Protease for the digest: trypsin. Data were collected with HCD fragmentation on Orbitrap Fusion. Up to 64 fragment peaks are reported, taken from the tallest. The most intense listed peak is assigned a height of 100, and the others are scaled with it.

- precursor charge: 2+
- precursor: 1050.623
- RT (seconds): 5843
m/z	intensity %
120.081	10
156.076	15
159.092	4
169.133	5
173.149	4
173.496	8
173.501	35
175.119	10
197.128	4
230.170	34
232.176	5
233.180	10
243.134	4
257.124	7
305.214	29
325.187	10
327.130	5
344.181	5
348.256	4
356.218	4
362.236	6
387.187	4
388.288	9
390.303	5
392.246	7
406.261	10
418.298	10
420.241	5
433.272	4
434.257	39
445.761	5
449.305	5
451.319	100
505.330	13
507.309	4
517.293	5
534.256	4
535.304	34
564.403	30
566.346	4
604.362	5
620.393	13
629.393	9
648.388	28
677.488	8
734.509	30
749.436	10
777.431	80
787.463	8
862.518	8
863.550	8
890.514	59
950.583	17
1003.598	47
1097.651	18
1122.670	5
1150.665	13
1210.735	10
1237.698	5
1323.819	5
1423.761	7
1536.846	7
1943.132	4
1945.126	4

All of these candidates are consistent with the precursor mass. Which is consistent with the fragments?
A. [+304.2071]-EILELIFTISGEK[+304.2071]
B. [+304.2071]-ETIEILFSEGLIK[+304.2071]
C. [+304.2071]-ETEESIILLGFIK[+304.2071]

(B)
Matched b and y ions by option: 2 for A, 19 for B and 5 for C.

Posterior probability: 0.99
Peaks accounted for:
* 120.08 = imm(F)
* 243.13 = internal IE
* 305.21 = whole tag
* 344.18 = internal TIE
* 356.22 = internal IEI
* 387.19 = internal SEGL
* 406.26 = a1
* 434.26 = b1
* 451.32 = y1
* 507.31 = a2
* 517.29 = b2-18
* 535.30 = b2
* 564.40 = y2
* 620.39 = a3
* 648.39 = b3
* 677.49 = y3
* 734.51 = y4
* 749.44 = a4
* 777.43 = b4
* 862.52 = a5
* 863.55 = y5
* 890.51 = b5
* 950.58 = y6
* 1003.60 = b6
* 1097.65 = y7
* 1122.67 = a7
* 1150.67 = b7
* 1210.74 = y8
* 1237.70 = b8
* 1323.82 = y9
* 1423.76 = b10
* 1536.85 = b11